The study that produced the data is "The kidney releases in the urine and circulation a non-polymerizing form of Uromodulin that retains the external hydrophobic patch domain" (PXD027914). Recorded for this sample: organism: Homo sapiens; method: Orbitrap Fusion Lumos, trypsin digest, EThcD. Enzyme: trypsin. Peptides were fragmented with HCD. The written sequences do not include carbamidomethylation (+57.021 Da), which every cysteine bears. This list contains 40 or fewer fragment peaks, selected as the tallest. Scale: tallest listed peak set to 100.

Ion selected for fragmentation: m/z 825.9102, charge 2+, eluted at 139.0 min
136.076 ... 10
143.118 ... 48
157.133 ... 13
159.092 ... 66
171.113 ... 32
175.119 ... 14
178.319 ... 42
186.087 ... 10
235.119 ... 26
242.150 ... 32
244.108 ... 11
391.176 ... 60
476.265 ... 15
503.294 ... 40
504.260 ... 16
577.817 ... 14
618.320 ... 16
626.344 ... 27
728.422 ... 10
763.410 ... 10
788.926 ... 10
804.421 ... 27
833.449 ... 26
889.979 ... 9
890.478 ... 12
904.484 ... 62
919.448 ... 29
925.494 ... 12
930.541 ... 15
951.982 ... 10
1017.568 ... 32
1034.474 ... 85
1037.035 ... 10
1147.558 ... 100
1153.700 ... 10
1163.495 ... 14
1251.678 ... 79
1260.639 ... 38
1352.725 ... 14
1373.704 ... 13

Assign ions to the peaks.
y1 +R 175.119; y5 503.294; y6 +D 618.320; y8 +SV 804.421; y9 +D 919.448; y10 +D 1034.474; y11 +L 1147.558; y12 +L 1260.639; b3 +FGW 391.176; b4 +L 504.260; a4 476.265; int. GW 244.108; W immonium 159.092

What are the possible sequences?
1. FGWLLDDSVDGTLGR (confident, 99%)
Probably co-isolated: AVAIDTFALEKDRFDSPLTAIANAQLTPHIAGNTTTAIR (5+, m/z 825.64): b2 171.113; b3 242.150; y8 833.449; y9 904.484; y10 1017.568; y12 1251.678; y13 1352.725